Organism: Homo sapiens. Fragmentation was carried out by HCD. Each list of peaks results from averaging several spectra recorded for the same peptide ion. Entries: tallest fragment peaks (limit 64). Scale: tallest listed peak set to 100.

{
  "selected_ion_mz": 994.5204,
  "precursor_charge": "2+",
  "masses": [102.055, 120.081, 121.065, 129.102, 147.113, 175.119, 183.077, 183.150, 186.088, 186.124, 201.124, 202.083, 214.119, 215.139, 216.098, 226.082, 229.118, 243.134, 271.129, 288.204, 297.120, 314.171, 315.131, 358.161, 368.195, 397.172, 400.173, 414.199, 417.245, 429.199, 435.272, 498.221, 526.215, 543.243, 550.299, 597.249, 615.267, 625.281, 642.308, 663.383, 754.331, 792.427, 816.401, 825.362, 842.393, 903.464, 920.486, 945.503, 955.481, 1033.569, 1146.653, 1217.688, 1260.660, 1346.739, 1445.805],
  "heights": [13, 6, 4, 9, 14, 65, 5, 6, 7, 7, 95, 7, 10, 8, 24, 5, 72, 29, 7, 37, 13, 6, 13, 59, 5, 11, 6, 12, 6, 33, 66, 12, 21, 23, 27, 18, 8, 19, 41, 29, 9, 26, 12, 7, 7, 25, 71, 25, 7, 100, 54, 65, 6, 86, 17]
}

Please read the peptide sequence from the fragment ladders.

The precursor is at m/z 994.5204, its charge is 2+, and its neutral mass is 1987.026 Da.

y series, reading in from the C-terminus, initial value water plus a proton (19.018):
y1 175.119: +156.101 = R
y2 288.204: +113.085 = L/I
y3 435.272: +147.068 = F
y4 550.299: +115.027 = D
y5 663.383: +113.084 = L/I
y6 792.427: +129.044 = E
y7 920.486: +128.059 = Q
y8 1033.569: +113.083 = L/I
y9 1146.653: +113.084 = L/I
y10 1217.688: +71.035 = A
y11 1346.739: +129.051 = E
y12 1445.805: +99.066 = V
Spacing between the final y ion and MH+: 542.23 = a gap of unknown composition

Reading from the N-terminal end, the b series starts at a proton (1.007):
b2 229.118: +228.111 = a mass that would fit D + L/I, or E + V, or M + P
b3 358.161: +129.043 = E
b4 429.199: +71.038 = A
b5 543.243: +114.044 = N
b6 642.308: +99.065 = V
b8 842.393: +200.085 = a mass that would fit A + E
b9 955.481: +113.088 = L/I

Combined: <228.111>EANVEALLQELDFLR. These steps give only the mass of each gap. L stands for leucine or isoleucine, which have the same mass.

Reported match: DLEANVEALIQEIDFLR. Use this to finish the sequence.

228.111 Da is DL, whose residues add up to 228.111.
The whole peptide comes to 1987.026 Da, against 1987.026 measured.

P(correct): 99%
Fragment ions: imm E at 102.055; imm F at 120.081; y1 at 175.119; int(AN) at 186.088; int(NV-CO) at 186.124; a2 at 201.124; int(NV) at 214.119; int(LE-CO) at 215.139; b2 at 229.118; int(LE) at 243.134; y2 at 288.204; int(EAN-H2O) at 297.120; int(LEA) at 314.171; int(EAN) at 315.131; b3 at 358.161; int(EANV) at 414.199; b4 at 429.199; y3 at 435.272; b5-NH3 at 526.215; b5 at 543.243; y4 at 550.299; b6-NH3 at 625.281; b6 at 642.308; y5 at 663.383; b7-NH3 at 754.331; y6 at 792.427; b8-NH3 at 825.362; b8 at 842.393; y7-NH3 at 903.464; y7 at 920.486; b9 at 955.481; y8 at 1033.569; y9 at 1146.653; y10 at 1217.688; y11 at 1346.739; y12 at 1445.805